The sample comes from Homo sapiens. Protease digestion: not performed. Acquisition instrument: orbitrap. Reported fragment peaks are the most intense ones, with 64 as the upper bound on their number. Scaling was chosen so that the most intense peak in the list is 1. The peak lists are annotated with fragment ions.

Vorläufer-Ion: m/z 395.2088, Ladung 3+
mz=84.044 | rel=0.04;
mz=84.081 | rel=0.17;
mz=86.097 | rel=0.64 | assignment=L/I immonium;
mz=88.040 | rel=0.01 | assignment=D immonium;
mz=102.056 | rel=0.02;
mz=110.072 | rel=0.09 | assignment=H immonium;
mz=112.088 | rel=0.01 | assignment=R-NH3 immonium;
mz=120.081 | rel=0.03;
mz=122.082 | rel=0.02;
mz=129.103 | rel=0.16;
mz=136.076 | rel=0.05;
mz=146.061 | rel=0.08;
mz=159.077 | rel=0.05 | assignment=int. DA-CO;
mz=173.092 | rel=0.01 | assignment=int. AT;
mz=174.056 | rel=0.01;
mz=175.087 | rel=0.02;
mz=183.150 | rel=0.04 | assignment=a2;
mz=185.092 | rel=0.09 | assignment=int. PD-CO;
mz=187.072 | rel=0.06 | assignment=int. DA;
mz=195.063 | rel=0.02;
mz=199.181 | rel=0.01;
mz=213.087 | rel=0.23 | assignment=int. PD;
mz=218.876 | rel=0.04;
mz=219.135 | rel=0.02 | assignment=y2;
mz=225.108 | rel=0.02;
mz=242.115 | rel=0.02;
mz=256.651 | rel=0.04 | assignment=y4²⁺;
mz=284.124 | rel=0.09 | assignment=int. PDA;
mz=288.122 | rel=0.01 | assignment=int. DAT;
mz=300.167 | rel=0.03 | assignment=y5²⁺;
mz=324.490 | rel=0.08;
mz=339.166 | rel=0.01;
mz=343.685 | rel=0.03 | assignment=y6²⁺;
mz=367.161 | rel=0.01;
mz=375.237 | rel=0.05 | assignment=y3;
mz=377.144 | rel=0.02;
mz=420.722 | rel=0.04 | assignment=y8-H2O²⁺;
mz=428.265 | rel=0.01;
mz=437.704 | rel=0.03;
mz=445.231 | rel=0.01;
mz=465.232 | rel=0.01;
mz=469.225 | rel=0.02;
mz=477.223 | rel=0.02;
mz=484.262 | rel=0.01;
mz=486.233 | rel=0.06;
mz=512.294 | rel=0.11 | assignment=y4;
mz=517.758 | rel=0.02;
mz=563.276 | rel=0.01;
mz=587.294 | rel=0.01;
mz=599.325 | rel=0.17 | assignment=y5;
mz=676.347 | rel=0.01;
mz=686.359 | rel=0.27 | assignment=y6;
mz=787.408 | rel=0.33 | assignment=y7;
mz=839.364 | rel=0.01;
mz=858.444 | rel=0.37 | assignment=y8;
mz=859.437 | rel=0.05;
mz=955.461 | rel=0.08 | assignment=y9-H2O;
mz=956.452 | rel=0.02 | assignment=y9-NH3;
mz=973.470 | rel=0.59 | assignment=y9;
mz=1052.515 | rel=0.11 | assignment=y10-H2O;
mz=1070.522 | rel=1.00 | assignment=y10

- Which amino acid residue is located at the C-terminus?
  Valine, symbol V.

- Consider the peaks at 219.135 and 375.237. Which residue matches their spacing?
  That is a gap of 156.102, so it matches arginine (R) (residue mass 156.101).

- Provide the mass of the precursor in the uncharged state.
  By the relation M = (m/z − 1.00728) × 3, M is 1182.605 Da.

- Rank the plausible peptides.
  LPDATSSHRTV
Confidence: 99%
Lower-ranked matches: -

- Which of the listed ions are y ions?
  y2, y3, y4, y5, y6, y7, y8, y9 and y10.

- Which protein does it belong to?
  Host cell factor 1 (HCFC1, P51610), residues 1377 to 1387.

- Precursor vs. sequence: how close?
  Against the calculated m/z of 395.2070, the error is +4.4 ppm.